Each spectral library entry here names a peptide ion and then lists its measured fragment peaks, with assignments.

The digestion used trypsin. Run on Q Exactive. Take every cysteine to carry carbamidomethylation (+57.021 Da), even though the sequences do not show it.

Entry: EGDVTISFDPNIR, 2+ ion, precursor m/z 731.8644
101.0716 47
102.0558 24 a1
110.0721 22
111.3340 12
112.0873 14 imm(R-NH3)
120.0814 114 imm(F)
129.1029 159
130.0870 14
136.0759 50
147.1129 45
159.0779 18 a2
169.0606 51 b2-H2O
169.1342 14
171.1118 15
173.1278 38 internal-VT-CO
175.1193 126 y1
183.1143 20 internal-VT-H2O
185.0909 13 internal-DP-CO
187.1080 59
187.1447 164 internal-TI-CO
197.1285 29 internal-TI-H2O
201.1239 59 internal-VT
211.0536 117
212.1029 75 internal-PN
213.0871 25 internal-DP
215.1397 52 internal-TI
226.1185 21
228.1346 59 internal-NI
243.1344 14
256.0916 29
272.1602 26
284.0885 178 b3-H2O
285.2289 27
294.1809 54
298.1409 30
302.0989 163 b3
316.1474 13
325.1866 27 internal-PNI
327.1490 23
337.1523 17
355.1634 114
373.1702 57 internal-GDVT
379.8593 15
385.1371 26
403.1529 15
439.1858 17
443.1208 22
443.1738 15
465.2462 19
466.1940 88
469.2335 16
482.2726 93 y4-NH3
484.2039 66 b5-H2O
499.3001 1000 y4
597.2944 18 b6-H2O
614.3224 19 y5
761.3931 52 y6
848.4320 240 y7
892.4935 19
961.4995 89 y8
962.5156 56
1036.4846 20
1062.5569 137 y9
1076.4702 25
Reliability: 0.99